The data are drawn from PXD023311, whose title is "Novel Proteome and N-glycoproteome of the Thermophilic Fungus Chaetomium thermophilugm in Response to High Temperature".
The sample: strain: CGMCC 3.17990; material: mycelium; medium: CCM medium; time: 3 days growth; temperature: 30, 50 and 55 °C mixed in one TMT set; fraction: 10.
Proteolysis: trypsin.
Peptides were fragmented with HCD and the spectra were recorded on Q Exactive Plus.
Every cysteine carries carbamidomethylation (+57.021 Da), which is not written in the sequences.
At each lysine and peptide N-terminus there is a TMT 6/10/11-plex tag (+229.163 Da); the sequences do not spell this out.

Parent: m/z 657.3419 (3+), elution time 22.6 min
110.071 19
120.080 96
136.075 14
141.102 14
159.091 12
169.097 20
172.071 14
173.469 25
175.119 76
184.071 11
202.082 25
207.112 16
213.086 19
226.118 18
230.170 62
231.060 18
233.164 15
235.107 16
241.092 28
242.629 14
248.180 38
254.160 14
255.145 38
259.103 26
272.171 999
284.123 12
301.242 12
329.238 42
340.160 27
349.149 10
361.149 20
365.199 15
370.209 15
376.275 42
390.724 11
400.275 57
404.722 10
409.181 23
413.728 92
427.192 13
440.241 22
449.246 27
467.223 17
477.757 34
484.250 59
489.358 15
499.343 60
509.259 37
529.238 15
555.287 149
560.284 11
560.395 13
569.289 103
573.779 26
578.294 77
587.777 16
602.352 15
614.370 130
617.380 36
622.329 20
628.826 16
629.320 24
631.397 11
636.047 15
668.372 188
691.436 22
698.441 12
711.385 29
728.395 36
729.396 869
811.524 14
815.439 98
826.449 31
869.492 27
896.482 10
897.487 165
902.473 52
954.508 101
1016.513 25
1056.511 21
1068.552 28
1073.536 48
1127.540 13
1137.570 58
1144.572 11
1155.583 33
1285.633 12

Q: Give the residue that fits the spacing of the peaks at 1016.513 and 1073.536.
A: Taking the difference yields 57.023, in agreement with glycine (G), residue mass 57.021.

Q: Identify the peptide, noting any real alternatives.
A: VAVDDPAGNSFIAPDPR (99%)

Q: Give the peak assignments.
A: 120.080 (immonium F); 141.102 (int PA-CO); 169.097 (int PA); 172.071 (int GN); 175.119 (y(1)+); 184.071 (int NS-H2O); 202.082 (int NS); 207.112 (int SF-CO); 213.086 (int DP); 226.118 (int PAG); 230.170 (cleaved tag); 231.060 (int DD); 235.107 (int SF); 241.092 (int GNS-H2O); 242.629 (y(4)++); 254.160 (y(2)-H2O+); 255.145 (y(2)-NH3+); 259.103 (int GNS); 272.171 (y(2)+); 284.123 (int DPA); 301.242 (a(1)+); 329.238 (b(1)+); 340.160 (int PAGN); 349.149 (int NSF); 400.275 (b(2)+); 427.192 (int PAGNS); 467.223 (y(4)-NH3+); 484.250 (y(4)+); 499.343 (b(3)+); 555.287 (y(5)+); 614.370 (b(4)+); 668.372 (y(6)+); 711.385 (b(5)-H2O+); 729.396 (b(5)+); 815.439 (y(7)+); 826.449 (b(6)+); 869.492 (a(7)+); 897.487 (b(7)+); 902.473 (y(8)+); 954.508 (b(8)+); 1016.513 (y(9)+); 1056.511 (y(10)-NH3+); 1068.552 (b(9)+); 1073.536 (y(10)+); 1127.540 (y(11)-NH3+); 1137.570 (b(10)-H2O+); 1144.572 (y(11)+); 1155.583 (b(10)+); 1285.633 (b(11)-NH3+)